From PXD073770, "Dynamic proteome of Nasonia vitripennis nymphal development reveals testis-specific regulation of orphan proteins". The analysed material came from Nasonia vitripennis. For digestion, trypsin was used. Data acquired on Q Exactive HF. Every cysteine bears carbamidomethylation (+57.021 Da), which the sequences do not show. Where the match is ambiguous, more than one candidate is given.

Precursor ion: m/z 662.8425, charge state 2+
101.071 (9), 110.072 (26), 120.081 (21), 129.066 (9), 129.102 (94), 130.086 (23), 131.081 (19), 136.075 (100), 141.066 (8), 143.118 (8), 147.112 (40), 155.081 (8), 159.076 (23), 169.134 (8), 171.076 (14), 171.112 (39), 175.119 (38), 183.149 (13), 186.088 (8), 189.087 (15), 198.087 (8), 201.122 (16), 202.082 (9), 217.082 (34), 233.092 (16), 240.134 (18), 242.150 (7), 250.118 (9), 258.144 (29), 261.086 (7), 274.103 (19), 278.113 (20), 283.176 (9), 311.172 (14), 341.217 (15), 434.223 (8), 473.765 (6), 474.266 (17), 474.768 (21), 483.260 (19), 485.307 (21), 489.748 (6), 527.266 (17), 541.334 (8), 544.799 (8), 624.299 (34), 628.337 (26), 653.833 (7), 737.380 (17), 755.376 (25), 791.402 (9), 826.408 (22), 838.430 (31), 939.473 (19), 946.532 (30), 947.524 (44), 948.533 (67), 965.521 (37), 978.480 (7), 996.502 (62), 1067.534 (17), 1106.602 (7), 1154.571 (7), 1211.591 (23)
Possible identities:
  IGSAGTTINTFDK [0.99]
Calculated mass: 1323.6670 Da
Share of listed intensity explained: 37%
Cleavages seen: 9 of 12
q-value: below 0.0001
Protein's organism: Nasonia vitripennis
Precursor neutral mass: 1323.670 Da
Residues whose order the peaks leave open: N9-D12
Peak labels:
101.071 9 ?
110.072 26 ?
120.081 21 imm(F)
129.066 9 ?
129.102 94 y1-H2O+
130.086 23 y1-NH3+
131.081 19 ?
136.075 100 ?
141.066 8 ?
143.118 8 a2+
147.112 40 y1+
155.081 8 ?
159.076 23 ?
169.134 8 ?
171.076 14 ?
171.112 39 b2+
175.119 38 ?
183.149 13 ?
186.088 8 ?
189.087 15 ?
198.087 8 ?
201.122 16 ?
202.082 9 ?
217.082 34 ?
233.092 16 ?
240.134 18 b3-H2O+
242.150 7 ?
250.118 9 ?
258.144 29 b3+
261.086 7 ?
274.103 19 ?
278.113 20 ?
283.176 9 ?
311.172 14 b4-H2O+
341.217 15 ?
434.223 8 ?
473.765 6 ?
474.266 17 ?
474.768 21 ?
483.260 19 ?
485.307 21 ?
489.748 6 y9-H2O++
527.266 17 ?
541.334 8 ?
544.799 8 ?
624.299 34 y5+
628.337 26 ?
653.833 7 precursor-H2O++
737.380 17 y6+
755.376 25 ?
791.402 9 ?
826.408 22 ?
838.430 31 y7+
939.473 19 y8+
946.532 30 ?
947.524 44 ?
948.533 67 ?
965.521 37 ?
978.480 7 y9-H2O+
996.502 62 y9+
1067.534 17 y10+
1106.602 7 ?
1154.571 7 y11+
1211.591 23 y12+